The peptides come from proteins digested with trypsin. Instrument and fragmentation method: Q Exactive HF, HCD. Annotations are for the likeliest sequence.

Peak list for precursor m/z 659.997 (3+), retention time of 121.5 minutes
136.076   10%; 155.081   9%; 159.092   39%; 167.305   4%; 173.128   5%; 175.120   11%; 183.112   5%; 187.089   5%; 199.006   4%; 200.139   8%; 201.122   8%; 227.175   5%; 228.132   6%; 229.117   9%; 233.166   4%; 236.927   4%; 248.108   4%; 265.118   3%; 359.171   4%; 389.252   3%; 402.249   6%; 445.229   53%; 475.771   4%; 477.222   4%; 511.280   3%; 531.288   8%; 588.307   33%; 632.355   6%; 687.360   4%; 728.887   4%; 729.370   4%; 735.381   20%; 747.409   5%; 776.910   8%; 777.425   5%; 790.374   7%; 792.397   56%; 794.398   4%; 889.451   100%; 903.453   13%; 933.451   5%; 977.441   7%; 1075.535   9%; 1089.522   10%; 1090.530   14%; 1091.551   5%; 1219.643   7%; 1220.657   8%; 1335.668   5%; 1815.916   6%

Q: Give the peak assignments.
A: y1 = 175.120, y3 = 402.249, y4 = 531.288, y5 = 588.307, y6 = 735.381, y7 = 792.397, y8 = 889.451, y8++ = 445.229, y9 = 1075.535, y11 = 1335.668, b7 = 790.374, b8 = 903.453, b9 = 1089.522, internal PG = 155.081, internal NI-CO = 200.139, internal NI = 228.132, internal PGFG = 359.171, internal KFL = 389.252, W immonium = 159.092

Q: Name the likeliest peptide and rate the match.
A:
  VDENGKFLWPGFGENIR	98%

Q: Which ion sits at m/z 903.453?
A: The peak at m/z 903.453 belongs to b8, i.e. the first 8 residues (VDENGKFL), charge 1+.

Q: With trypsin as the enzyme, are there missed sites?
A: Cleavage was missed after K6, for a total of 1.

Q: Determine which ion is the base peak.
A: The m/z 889.451 peak is y8, meaning the last 8 residues (PGFGENIR), charge 1+.